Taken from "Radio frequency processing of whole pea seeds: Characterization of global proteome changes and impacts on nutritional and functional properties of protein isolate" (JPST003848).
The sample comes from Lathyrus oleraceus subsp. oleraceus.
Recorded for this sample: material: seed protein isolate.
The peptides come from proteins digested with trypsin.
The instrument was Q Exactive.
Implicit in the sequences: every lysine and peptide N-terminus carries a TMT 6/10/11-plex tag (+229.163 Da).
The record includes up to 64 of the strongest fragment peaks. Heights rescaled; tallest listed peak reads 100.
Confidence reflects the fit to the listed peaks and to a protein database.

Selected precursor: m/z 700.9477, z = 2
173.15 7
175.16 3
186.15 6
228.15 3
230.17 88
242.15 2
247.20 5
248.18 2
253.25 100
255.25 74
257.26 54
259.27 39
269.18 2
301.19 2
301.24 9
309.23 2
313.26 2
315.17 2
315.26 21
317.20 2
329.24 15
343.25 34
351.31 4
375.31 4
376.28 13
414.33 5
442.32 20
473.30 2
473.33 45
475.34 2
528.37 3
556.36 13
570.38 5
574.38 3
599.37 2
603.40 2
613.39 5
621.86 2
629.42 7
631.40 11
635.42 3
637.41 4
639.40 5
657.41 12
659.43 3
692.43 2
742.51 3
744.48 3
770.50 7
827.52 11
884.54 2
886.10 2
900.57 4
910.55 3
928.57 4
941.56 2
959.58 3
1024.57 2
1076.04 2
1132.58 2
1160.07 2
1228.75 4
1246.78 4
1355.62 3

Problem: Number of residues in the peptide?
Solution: 9 amino acid residues.

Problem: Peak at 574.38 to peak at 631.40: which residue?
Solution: A difference of 57.02 is observed; it matches glycine (G), residue mass 57.02.

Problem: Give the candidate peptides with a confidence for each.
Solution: LVNTLGTPK
Match confidence: 0.99

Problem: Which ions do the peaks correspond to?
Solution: 230.17 = cleaved tag, 315.17 = int(VNT), 315.26 = a1, 343.25 = b1, 376.28 = y1, 414.33 = a2, 442.32 = b2, 473.33 = y2, 528.37 = a3, 556.36 = b3, 574.38 = y3, 613.39 = y4-H2O, 629.42 = a4, 631.40 = y4, 639.40 = b4-H2O, 657.41 = b4, 692.43 = p-NH3^2, 742.51 = a5, 744.48 = y5, 770.50 = b5, 827.52 = b6, 900.57 = a7, 910.55 = b7-H2O, 928.57 = b7, 941.56 = y7-H2O, 959.58 = y7